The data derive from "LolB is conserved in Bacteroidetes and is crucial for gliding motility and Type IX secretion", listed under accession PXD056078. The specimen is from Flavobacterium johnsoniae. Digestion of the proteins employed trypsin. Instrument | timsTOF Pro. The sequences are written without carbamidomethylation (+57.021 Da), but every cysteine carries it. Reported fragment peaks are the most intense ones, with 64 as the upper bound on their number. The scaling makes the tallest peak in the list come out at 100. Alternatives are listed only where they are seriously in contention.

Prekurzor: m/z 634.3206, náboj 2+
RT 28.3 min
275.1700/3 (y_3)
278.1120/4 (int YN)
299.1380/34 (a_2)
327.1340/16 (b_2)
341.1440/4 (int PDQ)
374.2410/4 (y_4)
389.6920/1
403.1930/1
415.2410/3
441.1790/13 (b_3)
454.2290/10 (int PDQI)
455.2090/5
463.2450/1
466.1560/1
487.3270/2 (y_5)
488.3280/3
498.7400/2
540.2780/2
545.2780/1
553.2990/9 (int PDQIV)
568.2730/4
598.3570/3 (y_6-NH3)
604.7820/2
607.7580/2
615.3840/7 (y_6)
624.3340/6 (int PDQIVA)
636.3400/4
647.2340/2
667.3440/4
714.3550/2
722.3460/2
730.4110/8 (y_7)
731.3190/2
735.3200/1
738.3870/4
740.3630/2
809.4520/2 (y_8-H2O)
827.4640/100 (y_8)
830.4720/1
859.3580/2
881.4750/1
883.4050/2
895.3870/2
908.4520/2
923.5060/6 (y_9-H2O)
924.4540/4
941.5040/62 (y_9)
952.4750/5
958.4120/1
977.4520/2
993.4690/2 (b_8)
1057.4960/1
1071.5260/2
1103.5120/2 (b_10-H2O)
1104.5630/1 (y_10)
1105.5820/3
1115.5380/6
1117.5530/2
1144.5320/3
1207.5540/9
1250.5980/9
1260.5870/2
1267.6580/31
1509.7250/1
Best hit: YYNPDQIVAGK - very strong, 99%
PTMs: none
Calculated mass: 1266.6245 Da
Precursor mass error: +1.7 ppm
Intensity explained: 68%
Backbone bonds with an ion: 8 of 10
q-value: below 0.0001
From protein: Xylose isomerase (xylA, A5FID3)
Taxon: Flavobacterium johnsoniae
Observed mass: 1266.627 Da
Residues whose order the peaks leave open: A9-K11